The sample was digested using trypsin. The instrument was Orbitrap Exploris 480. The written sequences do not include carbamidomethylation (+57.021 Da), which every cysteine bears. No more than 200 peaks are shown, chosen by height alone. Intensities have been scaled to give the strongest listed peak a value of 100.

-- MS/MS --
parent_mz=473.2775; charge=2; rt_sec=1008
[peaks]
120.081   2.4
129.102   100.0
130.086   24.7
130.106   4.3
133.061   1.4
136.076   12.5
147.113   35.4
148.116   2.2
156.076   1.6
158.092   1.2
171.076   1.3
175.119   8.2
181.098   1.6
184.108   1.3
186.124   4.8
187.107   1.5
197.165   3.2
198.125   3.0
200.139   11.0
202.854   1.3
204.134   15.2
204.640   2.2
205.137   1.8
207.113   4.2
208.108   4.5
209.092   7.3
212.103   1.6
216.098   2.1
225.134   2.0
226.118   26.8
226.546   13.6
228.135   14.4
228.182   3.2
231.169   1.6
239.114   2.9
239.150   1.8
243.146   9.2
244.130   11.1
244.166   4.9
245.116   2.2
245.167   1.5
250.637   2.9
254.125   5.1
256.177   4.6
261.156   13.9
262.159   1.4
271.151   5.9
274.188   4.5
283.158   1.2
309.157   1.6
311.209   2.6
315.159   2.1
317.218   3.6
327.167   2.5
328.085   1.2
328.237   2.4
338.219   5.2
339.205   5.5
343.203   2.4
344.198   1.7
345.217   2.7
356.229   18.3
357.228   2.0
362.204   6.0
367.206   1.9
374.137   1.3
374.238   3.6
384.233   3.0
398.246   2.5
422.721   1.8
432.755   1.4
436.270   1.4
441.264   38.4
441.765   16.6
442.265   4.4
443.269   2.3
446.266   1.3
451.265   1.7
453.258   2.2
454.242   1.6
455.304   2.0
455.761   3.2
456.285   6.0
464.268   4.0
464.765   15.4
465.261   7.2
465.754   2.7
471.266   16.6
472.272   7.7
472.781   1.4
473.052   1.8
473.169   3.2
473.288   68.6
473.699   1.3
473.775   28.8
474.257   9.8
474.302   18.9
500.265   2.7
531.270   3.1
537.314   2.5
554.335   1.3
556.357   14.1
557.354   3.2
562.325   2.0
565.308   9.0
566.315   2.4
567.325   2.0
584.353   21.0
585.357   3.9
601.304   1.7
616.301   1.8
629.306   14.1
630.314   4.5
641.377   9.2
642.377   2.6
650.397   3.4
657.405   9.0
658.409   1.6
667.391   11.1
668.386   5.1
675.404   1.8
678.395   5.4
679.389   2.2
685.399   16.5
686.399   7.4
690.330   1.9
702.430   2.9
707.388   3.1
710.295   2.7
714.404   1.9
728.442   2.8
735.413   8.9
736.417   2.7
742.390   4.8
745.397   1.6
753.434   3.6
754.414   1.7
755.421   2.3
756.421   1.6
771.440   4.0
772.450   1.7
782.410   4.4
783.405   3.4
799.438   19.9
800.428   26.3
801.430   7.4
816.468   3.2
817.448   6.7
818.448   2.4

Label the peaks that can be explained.
129.102 = y(1)-H2O; 147.113 = y(1); 130.086 = y(1)-NH3; 584.353 = b(5); 799.438 = b(7); 471.266 = b(4); 685.399 = b(6); 464.765 = precursor-NH3++; 556.357 = a(5); 261.156 = y(2); 667.391 = b(6)-H2O; 244.130 = y(2)-NH3; 243.146 = y(2)-H2O; 657.405 = a(6); 472.272 = b(4) 13C; 686.399 = b(6) 13C; 362.204 = y(3); 271.151 = b(2); 254.125 = b(2)-NH3; 782.410 = b(7)-NH3; 130.106 = y(1)-H2O 13C; 464.268 = precursor-H2O++; 585.357 = b(5) 13C; 557.354 = a(5) 13C; 384.233 = b(3); 343.203 = b(6)++; 443.269 = a(4); 453.258 = b(4)-H2O; 148.116 = y(1) 13C; 562.325 = y(5); 567.325 = b(5)-NH3; 367.206 = b(3)-NH3; 675.404 = y(6); 454.242 = b(4)-NH3; 658.409 = a(6) 13C; 262.159 = y(2) 13C

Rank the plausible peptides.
{"NRLSITNK": "99%"}

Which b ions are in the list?
b2, b3, b4, b5, b6 and b7.

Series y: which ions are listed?
y1, y2, y3, y5 and y6.

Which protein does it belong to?
ABC transporter permease (CBS1_04830, A0ABX5QRX3), residues 580 to 587.

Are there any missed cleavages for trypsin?
The count is 1, after R2.